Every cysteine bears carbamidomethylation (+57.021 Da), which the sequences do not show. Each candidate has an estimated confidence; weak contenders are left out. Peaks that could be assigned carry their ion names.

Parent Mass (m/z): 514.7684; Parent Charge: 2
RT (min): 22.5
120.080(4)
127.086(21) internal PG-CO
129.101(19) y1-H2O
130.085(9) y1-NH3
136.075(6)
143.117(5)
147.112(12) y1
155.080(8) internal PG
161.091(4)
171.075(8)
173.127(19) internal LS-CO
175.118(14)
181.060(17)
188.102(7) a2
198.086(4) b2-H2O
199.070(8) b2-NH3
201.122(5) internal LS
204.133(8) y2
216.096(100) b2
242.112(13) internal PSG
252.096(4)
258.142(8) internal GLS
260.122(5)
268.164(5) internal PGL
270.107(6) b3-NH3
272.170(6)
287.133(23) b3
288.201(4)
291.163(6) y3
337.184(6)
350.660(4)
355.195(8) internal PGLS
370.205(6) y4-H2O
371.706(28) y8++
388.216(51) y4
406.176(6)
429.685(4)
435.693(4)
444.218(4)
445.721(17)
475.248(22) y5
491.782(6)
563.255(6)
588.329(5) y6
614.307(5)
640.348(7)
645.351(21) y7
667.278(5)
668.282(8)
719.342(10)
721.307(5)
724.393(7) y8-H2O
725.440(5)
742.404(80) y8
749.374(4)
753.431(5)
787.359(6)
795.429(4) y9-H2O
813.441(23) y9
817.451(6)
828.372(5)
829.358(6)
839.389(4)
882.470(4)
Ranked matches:
#1 SQAPGLSPSGK (prob. 0.99)
Modified residues: none
Monoisotopic mass: 1027.5298 Da
Backbone bonds with an ion: 9 of 10
Protein's organism: Homo sapiens
Neutral mass: 1027.522 Da
Residues the ladder does not order: S1-Q2

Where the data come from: The sample under study is from Homo sapiens. Sample conditions: clinical group: histologically normal; time: adult; material: heart; extract: basic reversed-phase peptide fractionation; method: basic reversed-phase fractionation, LTQ Orbitrap Elite; fraction: 11. Acquired with HCD fragmentation.